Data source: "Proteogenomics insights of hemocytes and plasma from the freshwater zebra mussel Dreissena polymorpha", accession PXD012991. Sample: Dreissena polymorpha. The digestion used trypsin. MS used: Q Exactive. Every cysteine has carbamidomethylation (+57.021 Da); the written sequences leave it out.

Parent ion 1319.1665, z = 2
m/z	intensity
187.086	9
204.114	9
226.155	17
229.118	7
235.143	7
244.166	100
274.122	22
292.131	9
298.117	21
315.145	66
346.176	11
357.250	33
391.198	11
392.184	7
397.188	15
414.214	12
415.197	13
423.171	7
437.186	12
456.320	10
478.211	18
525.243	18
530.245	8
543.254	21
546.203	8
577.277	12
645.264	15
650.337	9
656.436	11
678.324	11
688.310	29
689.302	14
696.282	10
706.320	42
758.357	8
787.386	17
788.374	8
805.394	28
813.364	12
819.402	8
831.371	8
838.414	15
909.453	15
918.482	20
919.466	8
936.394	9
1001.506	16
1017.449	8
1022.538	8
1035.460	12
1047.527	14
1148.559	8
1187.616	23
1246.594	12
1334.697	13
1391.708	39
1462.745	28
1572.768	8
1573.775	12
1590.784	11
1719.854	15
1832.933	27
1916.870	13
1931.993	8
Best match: EVWQYVLEQAGFSVDDDSLVIPK (prob. 90%)
Bond coverage: 16 of 22
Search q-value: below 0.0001
Source protein: Caspase-8 (DPMN_182807, A0A9D4DGD4)
Protein's organism: Dreissena polymorpha
Marked peaks: y2 = 244.166 | int. WQ = 315.145 | b5 = 706.320 | y13 = 1391.708 | y3 = 357.250 | b5-18 = 688.310 | b6 = 805.394 | y14 = 1462.745 | y17 = 1832.933 | y11 = 1187.616 | b4 = 543.254 | b7 = 918.482 | b4-18 = 525.243 | int. WQY = 478.211 | y2-18 = 226.155 | b6-18 = 787.386 | y9 = 1001.506 | b3-18 = 397.188 | y16 = 1719.854 | b8 = 1047.527 | b5-17 = 689.302 | b3 = 415.197 | y12 = 1334.697 | b10 = 1246.594 | int. VWQ = 414.214 | int. VWQY = 577.277 | y15-17 = 1573.775 | int. QYV = 391.198 | y15 = 1590.784 | y6 = 656.436 | a5 = 678.324 | y4 = 456.320 | int. QY = 292.131 | b6-17 = 788.374 | y18 = 1931.993 | y15-18 = 1572.768 | b2 = 229.118